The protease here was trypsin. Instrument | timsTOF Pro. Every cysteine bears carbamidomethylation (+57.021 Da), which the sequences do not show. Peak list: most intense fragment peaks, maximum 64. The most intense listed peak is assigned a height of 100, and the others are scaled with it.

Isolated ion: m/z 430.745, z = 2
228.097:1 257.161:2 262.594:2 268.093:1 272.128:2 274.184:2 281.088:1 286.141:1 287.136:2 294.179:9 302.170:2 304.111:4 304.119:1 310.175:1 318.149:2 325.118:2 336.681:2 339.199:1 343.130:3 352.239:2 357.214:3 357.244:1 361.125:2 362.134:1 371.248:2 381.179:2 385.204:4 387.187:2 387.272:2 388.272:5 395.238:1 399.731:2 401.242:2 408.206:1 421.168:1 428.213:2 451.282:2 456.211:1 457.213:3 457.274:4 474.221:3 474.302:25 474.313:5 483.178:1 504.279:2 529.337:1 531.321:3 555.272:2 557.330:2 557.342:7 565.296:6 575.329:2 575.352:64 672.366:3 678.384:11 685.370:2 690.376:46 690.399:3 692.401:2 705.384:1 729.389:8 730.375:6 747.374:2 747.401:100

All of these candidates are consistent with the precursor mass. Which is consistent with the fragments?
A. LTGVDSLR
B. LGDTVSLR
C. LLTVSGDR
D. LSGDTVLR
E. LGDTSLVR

E, i.e. LGDTSLVR. b and y ions matched: 1 for A, 6 for B, 1 for C, 3 for D and 9 for E.

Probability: 99%
Interpreted peaks: 747.401 -> y7+ | 575.352 -> y5+ | 690.376 -> y6+ | 474.302 -> y4+ | 729.389 -> y7-H2O+ | 557.342 -> y5-H2O+ | 730.375 -> y7-NH3+ | 457.274 -> y4-NH3+ | 672.366 -> y6-H2O+ | 474.221 -> b5+ | 387.187 -> b4+ | 387.272 -> y3+ | 401.242 -> TSLV internal | 257.161 -> y2-NH3+ | 274.184 -> y2+ | 302.170 -> TSL internal | 456.211 -> b5-H2O+ | 286.141 -> b3+